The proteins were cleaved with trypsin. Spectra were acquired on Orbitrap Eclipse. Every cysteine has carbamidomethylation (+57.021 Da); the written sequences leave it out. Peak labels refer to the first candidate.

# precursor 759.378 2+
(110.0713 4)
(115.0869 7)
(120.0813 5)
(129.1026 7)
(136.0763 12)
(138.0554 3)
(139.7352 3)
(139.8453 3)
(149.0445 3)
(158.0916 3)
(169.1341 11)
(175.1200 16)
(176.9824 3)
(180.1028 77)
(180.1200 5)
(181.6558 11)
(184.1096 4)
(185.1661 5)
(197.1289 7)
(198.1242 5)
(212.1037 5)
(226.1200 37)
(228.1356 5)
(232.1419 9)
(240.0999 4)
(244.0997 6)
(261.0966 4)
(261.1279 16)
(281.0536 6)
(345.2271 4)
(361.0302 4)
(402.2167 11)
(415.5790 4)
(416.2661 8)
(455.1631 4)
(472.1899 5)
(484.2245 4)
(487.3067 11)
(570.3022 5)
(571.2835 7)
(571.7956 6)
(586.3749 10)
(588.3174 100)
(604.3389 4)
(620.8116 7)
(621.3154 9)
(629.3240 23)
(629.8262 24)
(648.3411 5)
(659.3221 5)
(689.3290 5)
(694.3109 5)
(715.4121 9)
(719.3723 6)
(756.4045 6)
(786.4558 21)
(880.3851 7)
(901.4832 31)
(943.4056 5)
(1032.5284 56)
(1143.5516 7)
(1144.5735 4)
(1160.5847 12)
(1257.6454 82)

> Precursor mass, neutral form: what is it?
The calculation (m/z − 1.00728) × 2 returns 1516.741 Da.

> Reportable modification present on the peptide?
Yes, namely oxidation on M2.

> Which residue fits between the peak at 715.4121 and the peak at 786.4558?
The gap amounts to 71.0437; the matching residue is alanine (A) at residue mass 71.0371.

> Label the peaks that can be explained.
{"y1 +R": 175.1200, "y2 +G": 232.1419, "y3 +L": 345.2271, "y4 +A": 416.2661, "y5 +A": 487.3067, "y6 +V": 586.3749, "y7 +E": 715.4121, "y8 +A": 786.4558, "y9 +D": 901.4832, "y10 +M": 1032.5284, "y11 +Q": 1160.5847, "y12 +P": 1257.6454, "y12(2+)": 629.3240, "b2 +LM[Oxidation]": 261.1279, "y1-17": 158.0916, "y11-17": 1143.5516, "y11-18(2+)": 571.7956, "y12-17(2+)": 620.8116, "b2-64": 197.1289, "PQ-28 internal": 198.1242, "PQ internal": 226.1200, "PQMD internal": 472.1899, "y12-17(2+) iso1": 621.3154, "y12(2+) iso1": 629.8262}

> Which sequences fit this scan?
LM[Oxidation]PQMDAEVAALGR - confident, 99%